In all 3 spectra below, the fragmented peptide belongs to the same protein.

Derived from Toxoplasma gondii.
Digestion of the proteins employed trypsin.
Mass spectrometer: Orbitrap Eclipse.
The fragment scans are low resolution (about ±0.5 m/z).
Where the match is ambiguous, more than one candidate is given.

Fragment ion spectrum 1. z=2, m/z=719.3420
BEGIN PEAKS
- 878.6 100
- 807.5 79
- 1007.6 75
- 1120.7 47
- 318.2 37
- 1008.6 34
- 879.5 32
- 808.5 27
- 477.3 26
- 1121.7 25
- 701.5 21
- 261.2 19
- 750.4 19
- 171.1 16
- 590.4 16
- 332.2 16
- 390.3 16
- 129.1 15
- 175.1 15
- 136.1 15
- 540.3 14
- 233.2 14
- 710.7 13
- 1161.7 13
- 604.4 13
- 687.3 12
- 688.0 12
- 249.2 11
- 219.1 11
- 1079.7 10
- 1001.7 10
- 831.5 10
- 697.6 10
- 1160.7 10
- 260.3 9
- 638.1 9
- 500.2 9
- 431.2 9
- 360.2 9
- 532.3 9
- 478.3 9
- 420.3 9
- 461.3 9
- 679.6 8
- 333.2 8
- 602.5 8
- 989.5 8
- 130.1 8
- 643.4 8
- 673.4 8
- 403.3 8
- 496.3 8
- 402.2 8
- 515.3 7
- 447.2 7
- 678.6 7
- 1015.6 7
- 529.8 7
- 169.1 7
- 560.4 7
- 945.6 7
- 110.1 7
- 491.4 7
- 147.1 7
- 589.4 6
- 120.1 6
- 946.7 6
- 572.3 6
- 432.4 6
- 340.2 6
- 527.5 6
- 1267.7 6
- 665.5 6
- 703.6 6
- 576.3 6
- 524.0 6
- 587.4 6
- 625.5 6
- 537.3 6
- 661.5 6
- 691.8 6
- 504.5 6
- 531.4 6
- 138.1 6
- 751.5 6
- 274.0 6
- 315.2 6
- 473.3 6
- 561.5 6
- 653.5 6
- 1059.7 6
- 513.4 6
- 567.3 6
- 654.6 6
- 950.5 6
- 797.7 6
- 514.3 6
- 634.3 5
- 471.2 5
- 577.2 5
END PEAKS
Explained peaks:
  171.1 b2+
  175.1 y1+
  315.2 y3-H2O+
  318.2 b3+
  402.2 y4-H2O+
  403.3 a4+
  420.3 y4+
  431.2 b4+
  477.3 y5+
  478.3 y5+ isotope
  504.5 y10++
  532.3 a5+
  560.4 b5+
  572.3 y6-H2O+
  590.4 y6+
  710.7 prec-H2O++
  750.4 y7+
  751.5 y7+ isotope
  807.5 y8+
  808.5 y8+ isotope
  878.6 y9+
  879.5 y9+ isotope
  989.5 y10-H2O+
  1007.6 y10+
  1008.6 y10+ isotope
  1120.7 y11+
  1121.7 y11+ isotope
  1267.7 y12+
Leading candidate: VAM(ox)LEAGC(cam)LGSSAR - 99%

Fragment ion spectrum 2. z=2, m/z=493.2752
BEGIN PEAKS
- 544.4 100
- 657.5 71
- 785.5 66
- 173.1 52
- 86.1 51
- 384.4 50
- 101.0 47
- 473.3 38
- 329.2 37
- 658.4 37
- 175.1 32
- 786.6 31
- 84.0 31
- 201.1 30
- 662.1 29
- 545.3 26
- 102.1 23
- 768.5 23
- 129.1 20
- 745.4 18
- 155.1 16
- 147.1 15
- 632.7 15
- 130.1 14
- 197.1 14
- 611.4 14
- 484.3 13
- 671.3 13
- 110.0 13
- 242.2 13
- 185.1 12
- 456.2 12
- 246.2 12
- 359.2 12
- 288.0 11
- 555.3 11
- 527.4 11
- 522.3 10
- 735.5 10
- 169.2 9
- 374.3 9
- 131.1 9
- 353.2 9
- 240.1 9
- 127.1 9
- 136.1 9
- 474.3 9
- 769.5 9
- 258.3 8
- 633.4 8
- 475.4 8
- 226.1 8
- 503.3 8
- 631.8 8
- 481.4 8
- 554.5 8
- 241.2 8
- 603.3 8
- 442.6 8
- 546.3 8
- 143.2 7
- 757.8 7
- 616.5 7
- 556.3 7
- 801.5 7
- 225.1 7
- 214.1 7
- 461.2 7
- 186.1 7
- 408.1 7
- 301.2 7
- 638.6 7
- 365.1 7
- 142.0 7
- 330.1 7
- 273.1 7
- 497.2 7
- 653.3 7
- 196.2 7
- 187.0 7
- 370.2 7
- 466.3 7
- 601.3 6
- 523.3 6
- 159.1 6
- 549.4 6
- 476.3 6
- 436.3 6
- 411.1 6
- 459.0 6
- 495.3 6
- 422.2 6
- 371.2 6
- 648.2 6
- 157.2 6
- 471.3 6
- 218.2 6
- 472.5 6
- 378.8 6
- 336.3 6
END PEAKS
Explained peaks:
  86.1 imm L/I
  157.2 y1-H2O+
  173.1 a2+
  175.1 y1+
  201.1 b2+
  301.2 a3+
  329.2 b3+
  359.2 y3+
  473.3 y4+
  474.3 y4+ isotope
  484.3 prec-H2O++
  495.3 b5-H2O+
  544.4 y5+
  545.3 y5+ isotope
  657.5 y6+
  658.4 y6+ isotope
  785.5 y7+
  786.6 y7+ isotope
Leading candidate: AEQLANALR - 99%

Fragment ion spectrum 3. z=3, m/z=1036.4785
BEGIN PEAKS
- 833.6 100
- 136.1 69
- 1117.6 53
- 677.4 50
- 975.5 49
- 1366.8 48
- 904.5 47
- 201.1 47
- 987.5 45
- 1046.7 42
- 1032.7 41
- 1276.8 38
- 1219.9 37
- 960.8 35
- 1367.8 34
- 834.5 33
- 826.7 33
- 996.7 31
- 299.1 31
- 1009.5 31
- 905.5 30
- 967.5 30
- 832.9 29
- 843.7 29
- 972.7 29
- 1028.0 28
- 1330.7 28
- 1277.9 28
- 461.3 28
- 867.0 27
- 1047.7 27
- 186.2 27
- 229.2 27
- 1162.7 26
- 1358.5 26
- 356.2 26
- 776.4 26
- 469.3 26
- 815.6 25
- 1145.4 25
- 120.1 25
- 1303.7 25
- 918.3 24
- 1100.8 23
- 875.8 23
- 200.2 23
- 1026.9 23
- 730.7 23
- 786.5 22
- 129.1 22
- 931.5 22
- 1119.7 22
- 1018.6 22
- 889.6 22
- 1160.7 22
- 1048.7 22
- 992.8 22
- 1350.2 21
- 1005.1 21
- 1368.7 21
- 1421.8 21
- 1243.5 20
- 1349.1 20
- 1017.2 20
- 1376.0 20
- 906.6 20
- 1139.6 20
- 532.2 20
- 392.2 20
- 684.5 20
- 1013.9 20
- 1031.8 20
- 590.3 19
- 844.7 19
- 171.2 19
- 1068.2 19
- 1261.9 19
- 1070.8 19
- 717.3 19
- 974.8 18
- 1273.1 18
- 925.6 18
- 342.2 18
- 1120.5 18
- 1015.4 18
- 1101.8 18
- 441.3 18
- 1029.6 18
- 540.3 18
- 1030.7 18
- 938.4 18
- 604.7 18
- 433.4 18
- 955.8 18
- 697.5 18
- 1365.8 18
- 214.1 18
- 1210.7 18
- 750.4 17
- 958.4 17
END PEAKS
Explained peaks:
  120.1 imm F
  171.2 b2+
  200.2 y2-H2O+
  356.2 b4+
  461.3 y4+
  590.3 y5+
  677.4 y6+
  750.4 b15-H2O++
  776.4 y7+
  832.9 b16++
  833.6 y8+
  834.5 y8+ isotope
  889.6 b17++
  904.5 y9+
  905.5 y9+ isotope
  975.5 y10+
  1029.6 y11-NH3+
  1031.8 b20++
  1032.7 y20++
  1046.7 y11+
  1047.7 y11+ isotope
  1117.6 y12+
  1330.7 y14+
Leading candidate: AVANLGGGDEC(cam)TEENFINVAAAAGVSEENAK - 99%

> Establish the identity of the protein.
Cyclic nucleotide-binding domain-containing protein (TGME49_219070, S8EN17).